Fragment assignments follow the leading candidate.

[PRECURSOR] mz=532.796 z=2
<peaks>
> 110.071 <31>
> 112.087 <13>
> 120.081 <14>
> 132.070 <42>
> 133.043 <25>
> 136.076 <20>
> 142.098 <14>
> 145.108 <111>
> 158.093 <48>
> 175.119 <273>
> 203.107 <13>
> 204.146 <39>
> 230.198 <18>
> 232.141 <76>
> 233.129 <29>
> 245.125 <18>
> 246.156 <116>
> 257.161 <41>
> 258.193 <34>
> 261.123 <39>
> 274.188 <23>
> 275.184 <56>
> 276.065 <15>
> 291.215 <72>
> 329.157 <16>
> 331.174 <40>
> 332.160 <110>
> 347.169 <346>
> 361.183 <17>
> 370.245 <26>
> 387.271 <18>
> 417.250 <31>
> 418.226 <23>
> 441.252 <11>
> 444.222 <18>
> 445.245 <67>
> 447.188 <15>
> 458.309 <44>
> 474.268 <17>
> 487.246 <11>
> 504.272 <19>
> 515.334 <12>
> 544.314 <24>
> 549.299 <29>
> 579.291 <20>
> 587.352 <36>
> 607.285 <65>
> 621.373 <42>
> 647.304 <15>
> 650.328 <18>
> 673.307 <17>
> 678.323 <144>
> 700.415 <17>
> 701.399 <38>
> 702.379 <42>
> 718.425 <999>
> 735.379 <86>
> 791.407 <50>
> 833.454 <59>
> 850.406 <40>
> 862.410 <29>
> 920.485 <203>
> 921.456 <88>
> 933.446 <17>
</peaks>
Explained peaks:
175.119  y1
274.188  y2
387.271  y3
458.309  y4
621.373  y5
718.425  y6
833.454  y7
232.141  b1
347.169  b2
444.222  b3
607.285  b4
678.323  b5
791.407  b6
158.093  y1-NH3
257.161  y2-NH3
370.245  y3-NH3
701.399  y6-NH3
329.157  b2-H2O
204.146  a1
579.291  a4
650.328  a5
233.129  PY-CO internal
261.123  PY internal
332.160  PYA internal
445.245  PYAL internal
447.188  DPYA internal
544.314  PYALV internal
112.087  imm. R-NH3
136.076  imm. Y
145.108  whole tag
Suggested sequence: [iTRAQ4plex]-SDPYALVR
Probability: 0.99
Modifications: an iTRAQ 4-plex tag on the N-terminus
Elemental formula: C45[13C]3H77N12[15N]O14
Calculated mass: 1063.5784 Da
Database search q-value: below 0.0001
Species: Mus musculus
Residues the ladder does not order: none

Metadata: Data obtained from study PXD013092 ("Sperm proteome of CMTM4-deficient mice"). The sample was taken from Mus musculus. Recorded for this sample: material: sperm; itraq mix: Cmtm4 knockout and wild type. Proteolysis: trypsin. Instrument = Q Exactive.